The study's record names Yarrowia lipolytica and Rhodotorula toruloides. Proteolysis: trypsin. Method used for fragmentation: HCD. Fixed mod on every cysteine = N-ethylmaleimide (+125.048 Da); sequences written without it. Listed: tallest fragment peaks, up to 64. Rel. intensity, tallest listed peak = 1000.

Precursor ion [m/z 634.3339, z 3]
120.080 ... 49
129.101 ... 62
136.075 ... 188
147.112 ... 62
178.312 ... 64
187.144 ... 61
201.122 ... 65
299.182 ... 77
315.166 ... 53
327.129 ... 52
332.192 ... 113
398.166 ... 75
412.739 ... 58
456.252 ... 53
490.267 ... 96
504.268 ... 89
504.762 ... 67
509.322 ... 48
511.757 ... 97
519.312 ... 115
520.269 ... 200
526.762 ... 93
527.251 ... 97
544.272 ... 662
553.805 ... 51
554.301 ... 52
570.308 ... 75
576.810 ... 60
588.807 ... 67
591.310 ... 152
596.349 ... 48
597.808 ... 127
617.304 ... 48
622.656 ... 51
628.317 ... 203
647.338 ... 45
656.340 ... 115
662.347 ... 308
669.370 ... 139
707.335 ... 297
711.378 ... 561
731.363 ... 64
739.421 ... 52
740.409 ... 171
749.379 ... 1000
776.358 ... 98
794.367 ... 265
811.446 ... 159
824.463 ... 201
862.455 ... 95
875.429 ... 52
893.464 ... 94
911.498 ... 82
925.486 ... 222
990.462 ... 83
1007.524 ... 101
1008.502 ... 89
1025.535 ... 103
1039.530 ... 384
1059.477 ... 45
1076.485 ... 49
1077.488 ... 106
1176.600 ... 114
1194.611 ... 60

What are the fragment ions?
120.08 is immonium F; 129.10 is y1-H2O; 147.11 is y1; 187.14 is a2; 315.17 is NLS internal; 511.76 is b10-NH3++; 520.27 is b10++; 570.31 is b5; 576.81 is b11++; 591.31 is y5; 647.34 is b13-NH3++; 662.35 is y6; 669.37 is b6; 731.36 is y7-H2O; 740.41 is b7; 749.38 is y7; 811.45 is b8; 862.46 is y8; 925.49 is b9; 1039.53 is b10

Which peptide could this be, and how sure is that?
* TLAHFVAANNLSATNQTK, confident